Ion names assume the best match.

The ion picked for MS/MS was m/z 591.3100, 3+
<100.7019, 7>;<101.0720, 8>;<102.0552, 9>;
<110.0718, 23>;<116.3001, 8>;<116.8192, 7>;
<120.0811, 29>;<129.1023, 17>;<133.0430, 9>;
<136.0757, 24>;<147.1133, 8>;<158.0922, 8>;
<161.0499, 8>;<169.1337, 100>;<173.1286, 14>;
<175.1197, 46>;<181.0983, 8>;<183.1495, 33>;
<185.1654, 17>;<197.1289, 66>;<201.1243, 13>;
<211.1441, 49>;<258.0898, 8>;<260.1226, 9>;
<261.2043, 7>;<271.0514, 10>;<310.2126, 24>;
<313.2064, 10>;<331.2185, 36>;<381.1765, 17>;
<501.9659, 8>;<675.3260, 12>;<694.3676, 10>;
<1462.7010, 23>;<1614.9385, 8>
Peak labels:
- y1, 175.1197
- y2, 331.2185
- y11^2, 675.3260
- y12, 1462.7010
- b2, 211.1441
- b3, 310.2126
- y1-NH3, 158.0922
- y6-NH3, 694.3676
- a2, 183.1495
- internal-PPAD, 381.1765
- imm(C(cam)), 133.0430
- imm(Y), 136.0757
Peptide call: LPVISIDYC[Carbamidomethyl]PPADRR
Confidence in the match: 90%
Chemical formula: C78H126N22O23S
Monoisotopic mass: 1770.9087 Da
Error: -0.3 ppm
Intensity explained: 42%
Bond coverage: 5 of 14
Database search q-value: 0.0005

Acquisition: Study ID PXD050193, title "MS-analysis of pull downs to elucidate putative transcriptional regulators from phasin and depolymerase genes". The sample was obtained from Cupriavidus necator H16. The sample: strain: Re2058/pCB113 (derived from H16); material: promoter pull-down eluate from crude protein extract; medium: mineral salts medium with canola oil and urea; treatment: promoter DNA pull-down. Enzymatic digestion was performed using trypsin. Instrument | Q Exactive HF. Peaks come from MaxQuant's processed lists, in which most multiply charged fragments are given as 1+.